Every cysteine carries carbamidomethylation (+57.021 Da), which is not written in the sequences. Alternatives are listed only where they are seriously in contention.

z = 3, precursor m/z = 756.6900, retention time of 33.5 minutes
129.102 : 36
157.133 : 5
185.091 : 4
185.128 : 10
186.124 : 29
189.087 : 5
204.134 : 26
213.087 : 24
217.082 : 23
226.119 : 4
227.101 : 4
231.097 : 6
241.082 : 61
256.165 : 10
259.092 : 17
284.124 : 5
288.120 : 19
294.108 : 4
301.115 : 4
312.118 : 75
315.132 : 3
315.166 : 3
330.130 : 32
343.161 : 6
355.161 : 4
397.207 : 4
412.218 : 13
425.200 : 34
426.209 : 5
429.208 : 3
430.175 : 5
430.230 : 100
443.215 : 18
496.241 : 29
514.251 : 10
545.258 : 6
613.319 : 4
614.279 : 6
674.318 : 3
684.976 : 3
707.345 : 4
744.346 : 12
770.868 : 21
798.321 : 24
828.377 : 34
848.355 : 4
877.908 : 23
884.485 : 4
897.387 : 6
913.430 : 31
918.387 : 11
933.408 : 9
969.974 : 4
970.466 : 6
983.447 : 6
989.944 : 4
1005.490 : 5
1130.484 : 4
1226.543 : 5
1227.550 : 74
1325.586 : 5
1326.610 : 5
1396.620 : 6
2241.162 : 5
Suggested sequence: [Acetyl]-SEALAVDGAGKPGAEEAQDPEGK
Confidence in the match: almost certain, 99%
Mods: acetylation on the N-terminus | Bond coverage: 13 of 22 | Measured neutral mass: 2267.048 Da | Stretches of unproven order: S1-E2, G8-G10, G13-E16, A17-Q18, P20-E21, G22-K23
Interpreted peaks:
129.102 : 36 (y1-H2O)
157.133 : 5 (int. AL-CO)
185.091 : 4 (int. DP-CO)
185.128 : 10 (int. AL)
186.124 : 29 (y2-H2O)
189.087 : 5 (unknown)
204.134 : 26 (y2)
213.087 : 24 (int. DP)
217.082 : 23 (unknown)
226.119 : 4 (int. PGA)
227.101 : 4 (int. PE)
231.097 : 6 (a2)
241.082 : 61 (b2-H2O)
256.165 : 10 (int. ALA)
259.092 : 17 (b2)
284.124 : 5 (int. PEG)
288.120 : 19 (unknown)
294.108 : 4 (unknown)
301.115 : 4 (int. DGAG)
312.118 : 75 (b3-H2O)
315.132 : 3 (int. AQD)
315.166 : 3 (y3-H2O)
330.130 : 32 (b3)
343.161 : 6 (int. AVDG)
355.161 : 4 (int. PGAE)
397.207 : 4 (unknown)
412.218 : 13 (y4-H2O)
425.200 : 34 (b4-H2O)
426.209 : 5 (unknown)
429.208 : 3 (unknown)
430.175 : 5 (unknown)
430.230 : 100 (y4)
443.215 : 18 (b4)
496.241 : 29 (b5-H2O)
514.251 : 10 (b5)
545.258 : 6 (y5)
613.319 : 4 (b6)
614.279 : 6 (y12++)
674.318 : 3 (unknown)
684.976 : 3 (unknown)
707.345 : 4 (unknown)
744.346 : 12 (y7)
770.868 : 21 (y16++)
798.321 : 24 (unknown)
828.377 : 34 (y17++)
848.355 : 4 (unknown)
877.908 : 23 (y18++)
884.485 : 4 (unknown)
897.387 : 6 (unknown)
913.430 : 31 (b10)
918.387 : 11 (unknown)
933.408 : 9 (unknown)
969.974 : 4 (y20++)
970.466 : 6 (unknown)
983.447 : 6 (unknown)
989.944 : 4 (unknown)
1005.490 : 5 (y21++)
1130.484 : 4 (y11)
1226.543 : 5 (unknown)
1227.550 : 74 (y12)
1325.586 : 5 (unknown)
1326.610 : 5 (unknown)
1396.620 : 6 (unknown)
2241.162 : 5 (unknown)

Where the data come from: Material from Homo sapiens was analysed. Digestion of the proteins employed trypsin. Precursor fragmentation: HCD.